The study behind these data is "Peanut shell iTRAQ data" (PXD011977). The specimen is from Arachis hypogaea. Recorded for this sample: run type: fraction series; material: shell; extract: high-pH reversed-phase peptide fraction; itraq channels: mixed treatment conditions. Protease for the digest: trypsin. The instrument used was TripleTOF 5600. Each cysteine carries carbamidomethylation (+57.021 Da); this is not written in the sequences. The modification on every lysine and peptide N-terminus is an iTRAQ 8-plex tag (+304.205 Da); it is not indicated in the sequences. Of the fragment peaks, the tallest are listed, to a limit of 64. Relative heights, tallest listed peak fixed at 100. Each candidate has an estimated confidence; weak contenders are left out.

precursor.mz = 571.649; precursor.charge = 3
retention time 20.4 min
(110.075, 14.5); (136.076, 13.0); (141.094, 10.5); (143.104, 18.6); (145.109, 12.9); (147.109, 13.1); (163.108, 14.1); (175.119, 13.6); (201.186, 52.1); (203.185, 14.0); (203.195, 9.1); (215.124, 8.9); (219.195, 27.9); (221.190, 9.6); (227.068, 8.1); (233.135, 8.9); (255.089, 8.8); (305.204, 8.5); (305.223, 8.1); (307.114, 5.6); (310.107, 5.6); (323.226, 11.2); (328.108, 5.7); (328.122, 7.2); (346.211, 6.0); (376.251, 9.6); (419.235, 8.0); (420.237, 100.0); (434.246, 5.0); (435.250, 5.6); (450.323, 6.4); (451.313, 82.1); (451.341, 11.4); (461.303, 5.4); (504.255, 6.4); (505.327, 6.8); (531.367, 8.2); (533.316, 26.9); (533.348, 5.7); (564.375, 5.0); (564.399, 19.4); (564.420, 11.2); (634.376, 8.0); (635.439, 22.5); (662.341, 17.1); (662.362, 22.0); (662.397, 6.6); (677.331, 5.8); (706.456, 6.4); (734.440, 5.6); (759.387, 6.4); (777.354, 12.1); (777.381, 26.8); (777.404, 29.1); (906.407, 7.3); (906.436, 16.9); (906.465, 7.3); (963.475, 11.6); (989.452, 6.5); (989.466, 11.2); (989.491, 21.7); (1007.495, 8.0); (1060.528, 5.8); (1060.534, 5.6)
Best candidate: DIEDETAALK
Reliability: 99%
Explained intensity: 40%
Bond coverage: 9 of 9
Measured neutral mass: 1711.925 Da
Residues the ladder does not order: none
Annotated peaks: b1 420.237; y1 451.313; b4 777.404; b2 533.316; y3 635.439; b3 662.362; y2 564.399; b5 906.436; b6-H2O 989.466; b6 1007.495; a3 634.376; a2 505.327; b4-H2O 759.387; b7-H2O 1060.528